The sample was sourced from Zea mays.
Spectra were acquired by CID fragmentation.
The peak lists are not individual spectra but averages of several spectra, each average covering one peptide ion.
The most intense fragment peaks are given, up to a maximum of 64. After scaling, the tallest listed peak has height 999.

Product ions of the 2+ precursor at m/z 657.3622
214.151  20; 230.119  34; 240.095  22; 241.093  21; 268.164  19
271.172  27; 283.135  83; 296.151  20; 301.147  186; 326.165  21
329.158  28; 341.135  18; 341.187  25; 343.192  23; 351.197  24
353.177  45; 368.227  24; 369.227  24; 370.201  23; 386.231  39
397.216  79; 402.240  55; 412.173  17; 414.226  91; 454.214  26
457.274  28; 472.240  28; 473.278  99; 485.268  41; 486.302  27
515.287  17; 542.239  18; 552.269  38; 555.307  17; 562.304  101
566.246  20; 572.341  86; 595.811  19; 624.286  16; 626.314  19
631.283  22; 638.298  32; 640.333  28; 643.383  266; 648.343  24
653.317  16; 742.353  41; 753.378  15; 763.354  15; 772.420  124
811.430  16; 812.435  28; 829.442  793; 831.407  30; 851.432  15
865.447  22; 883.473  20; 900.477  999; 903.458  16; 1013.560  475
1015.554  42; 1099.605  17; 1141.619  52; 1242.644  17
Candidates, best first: {"ATQIAGEAVANLR": "99%"}
Mods: none; Calculated mass: 1312.7099 Da; Share of listed intensity explained: 79%; Bond coverage: 9 of 12; Residues the ladder does not order: A1-T2, N11-R13
Peak annotations: y2-NH3 at 271.172, b3-H2O at 283.135, b3 at 301.147, internal-TQI at 343.192, internal-QIAG at 370.201, a4 at 386.231, y3 at 402.240, b4 at 414.226, a5 at 457.274, y4 at 473.278, b5 at 485.268, y11-H2O++ at 562.304, y5 at 572.341, y6 at 643.383, p-H2O++ at 648.343, b7-H2O at 653.317, b8 at 742.353, y7 at 772.420, y8-H2O at 811.430, y8 at 829.442, y9 at 900.477, y10 at 1013.560, y11 at 1141.619